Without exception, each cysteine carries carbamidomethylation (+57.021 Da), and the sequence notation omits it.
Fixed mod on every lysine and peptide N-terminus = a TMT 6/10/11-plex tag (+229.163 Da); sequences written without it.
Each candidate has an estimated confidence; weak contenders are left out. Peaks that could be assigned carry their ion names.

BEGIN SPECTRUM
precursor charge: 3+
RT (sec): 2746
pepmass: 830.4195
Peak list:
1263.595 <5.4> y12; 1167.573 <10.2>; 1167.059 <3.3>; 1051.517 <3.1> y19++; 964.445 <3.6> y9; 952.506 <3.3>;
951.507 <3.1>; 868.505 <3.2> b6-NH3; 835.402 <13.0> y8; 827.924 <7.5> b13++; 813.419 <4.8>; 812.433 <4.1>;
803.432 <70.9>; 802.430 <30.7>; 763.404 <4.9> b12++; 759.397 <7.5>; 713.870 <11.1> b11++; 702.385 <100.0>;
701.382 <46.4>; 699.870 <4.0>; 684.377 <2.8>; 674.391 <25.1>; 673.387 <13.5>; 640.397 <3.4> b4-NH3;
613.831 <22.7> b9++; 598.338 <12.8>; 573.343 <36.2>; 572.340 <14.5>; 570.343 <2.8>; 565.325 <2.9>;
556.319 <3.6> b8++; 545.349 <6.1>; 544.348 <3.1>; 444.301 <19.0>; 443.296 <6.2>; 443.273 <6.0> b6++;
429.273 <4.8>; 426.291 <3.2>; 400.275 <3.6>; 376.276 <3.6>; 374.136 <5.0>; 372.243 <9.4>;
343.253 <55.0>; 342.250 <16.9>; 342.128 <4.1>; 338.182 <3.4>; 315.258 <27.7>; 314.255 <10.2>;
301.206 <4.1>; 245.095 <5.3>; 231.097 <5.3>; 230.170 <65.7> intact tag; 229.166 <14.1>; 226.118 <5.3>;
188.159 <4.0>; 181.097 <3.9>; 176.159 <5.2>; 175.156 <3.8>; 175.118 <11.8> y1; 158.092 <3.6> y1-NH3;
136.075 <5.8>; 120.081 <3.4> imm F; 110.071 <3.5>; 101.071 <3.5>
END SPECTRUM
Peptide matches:
- SALRVEPEDAEVEPSNFAGSR 90%
Molecular formula: C103[13C]4H170N29[15N]O38 | Calculated monoisotopic mass: 2488.2397 Da | Mass error: -1.2 ppm | Protein's organism: Mus musculus | Order not fixed by the main ion series: S1-A2, L3-E6, P7-E8, A10-E11, P14-S20

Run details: Organism of origin: Mus musculus. Sample conditions: material: CD4+ T cell blasts; extract: streptavidin affinity purification; mixed: p110δ-AviTag vs control pull-down, unstimulated vs TCR-stimulated. Proteolysis: trypsin. Fragmentation: HCD; instrument: Q Exactive Plus.